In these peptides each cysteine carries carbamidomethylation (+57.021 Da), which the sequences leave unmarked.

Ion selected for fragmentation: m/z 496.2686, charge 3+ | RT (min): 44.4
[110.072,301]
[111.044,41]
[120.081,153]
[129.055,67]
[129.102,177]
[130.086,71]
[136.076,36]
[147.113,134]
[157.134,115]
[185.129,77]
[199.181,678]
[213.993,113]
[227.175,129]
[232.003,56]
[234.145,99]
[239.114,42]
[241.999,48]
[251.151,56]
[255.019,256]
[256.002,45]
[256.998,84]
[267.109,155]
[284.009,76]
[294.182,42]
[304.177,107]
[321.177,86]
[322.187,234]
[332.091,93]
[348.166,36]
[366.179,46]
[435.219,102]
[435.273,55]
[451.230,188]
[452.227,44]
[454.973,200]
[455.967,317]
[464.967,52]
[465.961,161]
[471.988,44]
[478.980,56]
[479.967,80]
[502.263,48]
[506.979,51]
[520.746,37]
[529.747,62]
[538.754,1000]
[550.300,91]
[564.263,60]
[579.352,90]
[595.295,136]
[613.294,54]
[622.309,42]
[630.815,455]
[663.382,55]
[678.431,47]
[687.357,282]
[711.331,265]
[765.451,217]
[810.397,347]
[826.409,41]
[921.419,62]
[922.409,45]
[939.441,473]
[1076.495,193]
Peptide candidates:
  IIAIHEVFENSSK	0.99
Modifications: none
Theoretical neutral mass: 1485.7827 Da
Error: +0.8 ppm
Order taken from the database: none
Matched peaks:
[110.072,301] [immonium H]
[111.044,41] [?]
[120.081,153] [immonium F]
[129.055,67] [?]
[129.102,177] [y(1)-H2O+]
[130.086,71] [y(1)-NH3+]
[136.076,36] [?]
[147.113,134] [y(1)+]
[157.134,115] [int(IA-CO)]
[185.129,77] [int(IA)]
[199.181,678] [a(2)+]
[213.993,113] [?]
[227.175,129] [b(2)+]
[232.003,56] [?]
[234.145,99] [y(2)+]
[239.114,42] [int(HE-CO)]
[241.999,48] [?]
[251.151,56] [int(IH)]
[255.019,256] [?]
[256.002,45] [?]
[256.998,84] [?]
[267.109,155] [int(HE)]
[284.009,76] [?]
[294.182,42] [?]
[304.177,107] [?]
[321.177,86] [y(3)+]
[322.187,234] [int(AIH)]
[332.091,93] [?]
[348.166,36] [int(HEV-H2O)]
[366.179,46] [int(HEV)]
[435.219,102] [y(4)+]
[435.273,55] [int(IAIH)]
[451.230,188] [int(AIHE)]
[452.227,44] [?]
[454.973,200] [?]
[455.967,317] [?]
[464.967,52] [?]
[465.961,161] [?]
[471.988,44] [?]
[478.980,56] [?]
[479.967,80] [?]
[502.263,48] [?]
[506.979,51] [?]
[520.746,37] [?]
[529.747,62] [y(9)-H2O++]
[538.754,1000] [y(9)++]
[550.300,91] [?]
[564.263,60] [y(5)+]
[579.352,90] [?]
[595.295,136] [y(10)++]
[613.294,54] [?]
[622.309,42] [?]
[630.815,455] [y(11)++]
[663.382,55] [?]
[678.431,47] [?]
[687.357,282] [y(12)++]
[711.331,265] [y(6)+]
[765.451,217] [?]
[810.397,347] [y(7)+]
[826.409,41] [?]
[921.419,62] [?]
[922.409,45] [y(8)-NH3+]
[939.441,473] [y(8)+]
[1076.495,193] [y(9)+]

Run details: The sample was prepared from Homo sapiens. Method used for fragmentation: HCD.